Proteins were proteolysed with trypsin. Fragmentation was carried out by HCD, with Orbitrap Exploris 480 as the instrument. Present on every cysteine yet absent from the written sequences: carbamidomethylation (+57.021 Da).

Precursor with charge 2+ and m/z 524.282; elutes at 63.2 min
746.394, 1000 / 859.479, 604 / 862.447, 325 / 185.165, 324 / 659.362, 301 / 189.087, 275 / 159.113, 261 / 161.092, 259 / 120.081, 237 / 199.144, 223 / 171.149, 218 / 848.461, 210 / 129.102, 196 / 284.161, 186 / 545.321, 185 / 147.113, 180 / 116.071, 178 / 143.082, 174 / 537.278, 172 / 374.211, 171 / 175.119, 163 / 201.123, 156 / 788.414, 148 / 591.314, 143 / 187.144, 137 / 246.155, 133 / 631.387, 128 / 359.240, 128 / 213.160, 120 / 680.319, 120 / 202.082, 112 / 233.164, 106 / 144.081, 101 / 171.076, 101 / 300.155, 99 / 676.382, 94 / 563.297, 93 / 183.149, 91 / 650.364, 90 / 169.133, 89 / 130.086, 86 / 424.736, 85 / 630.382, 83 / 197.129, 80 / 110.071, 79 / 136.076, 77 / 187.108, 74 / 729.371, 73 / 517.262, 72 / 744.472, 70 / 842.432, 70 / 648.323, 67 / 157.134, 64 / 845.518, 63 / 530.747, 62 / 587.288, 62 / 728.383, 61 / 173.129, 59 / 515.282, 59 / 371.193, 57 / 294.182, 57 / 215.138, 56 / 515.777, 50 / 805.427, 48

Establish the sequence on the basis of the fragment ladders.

The 2+ precursor at m/z 524.282 corresponds to a neutral mass of 1046.549 Da.

y series, C-terminal residue first, counted from water plus a proton (19.018):
y1 175.119: +156.101 = R
y2 246.155: +71.036 = A
y3 359.240: +113.085 = L/I
y4 545.321: +186.081 = W
y5 659.362: +114.041 = N
y6 746.394: +87.032 = S
y7 859.479: +113.085 = L/I
The gap from the last y ion to the whole peptide (MH+) is 188.08, which corresponds to a gap that fits G + M, or S + T (order open)

What the steps support is [gap 188.08]LSNWLAR; they leave the rest open. Each L may be isoleucine.

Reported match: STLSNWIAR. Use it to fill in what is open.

- ST: calculated 188.080, observed 188.08
Calculated mass 1046.551 Da; observed 1046.549 Da.

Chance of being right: 99%
Annotation:
* 175.119 = y1
* 246.155 = y2
* 359.240 = y3
* 545.321 = y4
* 659.362 = y5
* 746.394 = y6
* 859.479 = y7
* 189.087 = b2
* 728.383 = y6-H2O
* 729.371 = y6-NH3
* 171.076 = b2-H2O
* 284.161 = b3-H2O
* 371.193 = b4-H2O
* 161.092 = a2
* 515.282 = p-H2O^2+
Probable second peptide in the scan: SVGEIMSIGR, 2+, precursor 524.78. Ions: b2 187.108, y5 563.297, y6 676.382, y7 805.427, y8 862.447